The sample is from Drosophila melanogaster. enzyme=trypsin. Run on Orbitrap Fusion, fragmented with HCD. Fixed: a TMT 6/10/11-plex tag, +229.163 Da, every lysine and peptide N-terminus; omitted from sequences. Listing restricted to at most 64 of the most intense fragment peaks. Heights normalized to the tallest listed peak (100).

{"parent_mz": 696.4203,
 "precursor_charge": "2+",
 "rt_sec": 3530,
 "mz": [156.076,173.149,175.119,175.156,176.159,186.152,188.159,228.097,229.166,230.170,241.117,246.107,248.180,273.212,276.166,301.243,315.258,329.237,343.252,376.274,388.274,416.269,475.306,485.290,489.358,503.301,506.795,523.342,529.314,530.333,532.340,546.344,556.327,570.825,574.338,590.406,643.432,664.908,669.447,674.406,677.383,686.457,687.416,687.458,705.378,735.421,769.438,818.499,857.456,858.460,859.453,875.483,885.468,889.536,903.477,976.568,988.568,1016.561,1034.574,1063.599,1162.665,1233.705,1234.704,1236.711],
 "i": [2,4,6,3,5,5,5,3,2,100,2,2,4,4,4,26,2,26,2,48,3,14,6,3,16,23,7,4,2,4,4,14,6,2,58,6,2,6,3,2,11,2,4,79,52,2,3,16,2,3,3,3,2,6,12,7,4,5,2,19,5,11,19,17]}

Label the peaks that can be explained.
{"228.097": "int. SSA-H2O", "230.170": "cleaved tag", "246.107": "int. SSA", "301.243": "a1", "329.237": "b1", "376.274": "y1", "388.274": "a2", "416.269": "b2", "475.306": "a3", "485.290": "b3-H2O", "489.358": "y2", "503.301": "b3", "546.344": "a4", "556.327": "b4-H2O", "574.338": "b4", "590.406": "y3", "669.447": "y4-H2O", "677.383": "a5", "687.416": "prec-H2O++", "687.458": "y4", "705.378": "b5", "818.499": "y5", "875.483": "a7", "885.468": "b7-H2O", "889.536": "y6", "903.477": "b7", "976.568": "y7", "988.568": "a8", "1016.561": "b8", "1063.599": "y8"}

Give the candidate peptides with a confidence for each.
VSSAMPTIK 0.99

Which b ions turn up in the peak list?
b1, b2, b3, b4, b5, b7 and b8.

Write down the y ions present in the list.
y1, y2, y3, y4, y5, y6, y7 and y8.

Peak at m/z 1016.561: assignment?
Identity of m/z 1016.561: b8 - the first 8 residues (VSSAMPTI), charge 1+.